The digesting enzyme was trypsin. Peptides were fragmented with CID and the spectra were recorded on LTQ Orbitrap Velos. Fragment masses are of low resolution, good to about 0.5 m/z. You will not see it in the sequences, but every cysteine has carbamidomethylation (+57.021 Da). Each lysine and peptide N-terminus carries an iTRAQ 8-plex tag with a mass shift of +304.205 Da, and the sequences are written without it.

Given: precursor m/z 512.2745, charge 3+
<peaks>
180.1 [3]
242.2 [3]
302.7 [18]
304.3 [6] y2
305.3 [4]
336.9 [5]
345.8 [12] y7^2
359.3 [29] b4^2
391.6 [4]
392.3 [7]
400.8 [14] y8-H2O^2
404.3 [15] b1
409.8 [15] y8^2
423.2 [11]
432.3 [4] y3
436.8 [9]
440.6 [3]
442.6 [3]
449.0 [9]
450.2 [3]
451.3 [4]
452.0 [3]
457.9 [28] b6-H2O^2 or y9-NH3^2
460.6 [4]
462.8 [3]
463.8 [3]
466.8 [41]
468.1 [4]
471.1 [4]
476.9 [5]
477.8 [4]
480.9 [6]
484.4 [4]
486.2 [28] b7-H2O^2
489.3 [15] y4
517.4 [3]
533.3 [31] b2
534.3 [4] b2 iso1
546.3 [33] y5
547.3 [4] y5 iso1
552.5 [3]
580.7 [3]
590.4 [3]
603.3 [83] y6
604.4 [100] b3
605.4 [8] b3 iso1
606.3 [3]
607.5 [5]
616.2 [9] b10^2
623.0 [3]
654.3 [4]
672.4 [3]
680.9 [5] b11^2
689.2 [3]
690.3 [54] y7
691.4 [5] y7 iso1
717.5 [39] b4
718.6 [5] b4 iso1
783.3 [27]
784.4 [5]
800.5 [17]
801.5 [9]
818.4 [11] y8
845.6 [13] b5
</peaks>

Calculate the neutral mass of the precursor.
Result 1533.802 Da; calc: (m/z − 1.00728) × 3.

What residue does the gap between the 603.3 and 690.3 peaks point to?
The gap amounts to 87.0; the matching residue is serine (S) at residue mass 87.0.

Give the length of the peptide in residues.
Length: 12 residues.

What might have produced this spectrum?
VEALQSGGGQER (high)

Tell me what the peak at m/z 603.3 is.
At m/z 603.3: y6, corresponding to the last 6 residues (GGGQER), charge 1+.

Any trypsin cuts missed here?
No site was missed.

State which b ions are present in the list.
b1, b2, b3, b4, b5, b10 and b11.

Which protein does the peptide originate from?
Cysteine desulfurase (Nfs1, Q99P39, Rattus norvegicus), residues 272 to 283.